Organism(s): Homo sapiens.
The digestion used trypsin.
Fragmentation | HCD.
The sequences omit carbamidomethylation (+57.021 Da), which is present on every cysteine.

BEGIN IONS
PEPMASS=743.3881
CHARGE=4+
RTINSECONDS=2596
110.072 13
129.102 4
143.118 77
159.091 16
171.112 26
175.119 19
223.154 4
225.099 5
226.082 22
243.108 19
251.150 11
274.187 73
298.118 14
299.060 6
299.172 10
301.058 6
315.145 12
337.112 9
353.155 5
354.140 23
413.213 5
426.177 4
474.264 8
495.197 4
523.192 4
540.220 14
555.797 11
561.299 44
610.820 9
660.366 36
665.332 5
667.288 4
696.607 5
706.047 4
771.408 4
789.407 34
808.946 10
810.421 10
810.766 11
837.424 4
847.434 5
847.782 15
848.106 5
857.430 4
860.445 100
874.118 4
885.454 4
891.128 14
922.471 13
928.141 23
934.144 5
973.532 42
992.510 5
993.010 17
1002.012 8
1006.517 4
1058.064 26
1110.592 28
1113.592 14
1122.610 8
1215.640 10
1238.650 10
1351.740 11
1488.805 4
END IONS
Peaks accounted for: 175.119 y1 +R; 274.187 y2 +V; 474.264 y4 +AE; 561.299 y5 +S; 660.366 y6 +V; 789.407 y7 +E; 860.445 y8 +A; 973.532 y9 +L; 1110.592 y10 +H; 555.797 y10²⁺; 1238.650 y11 +Q; 1351.740 y12 +L; 1488.805 y13 +H; 808.946 y14²⁺ +K; 1058.064 y18²⁺; 810.421 y20³⁺ +WQ; 891.128 y22³⁺ +NQ; 171.112 b2 +AV; 299.172 b3 +Q; 413.213 b4 +N; 771.408 y7-H2O; 610.820 y11-H2O²⁺; 992.510 y17-H2O²⁺; 993.010 y17-NH3²⁺; 1113.592 y19-NH3²⁺; 143.118 a2; 223.154 HL-CO internal; 243.108 QN internal; 251.150 HL internal; 315.145 QW internal; 110.072 Imm-H; 159.091 Imm-W
Candidates:
1. AVQNQWQLQQEKHLQHLAEVSAEVR isolated at M+1, probability 90%
Molecular formula: C129H205N41O40; Calculated mass: 2968.5268 Da; Taxon: Homo sapiens; Measured neutral mass: 2969.523 Da (M+1 peak)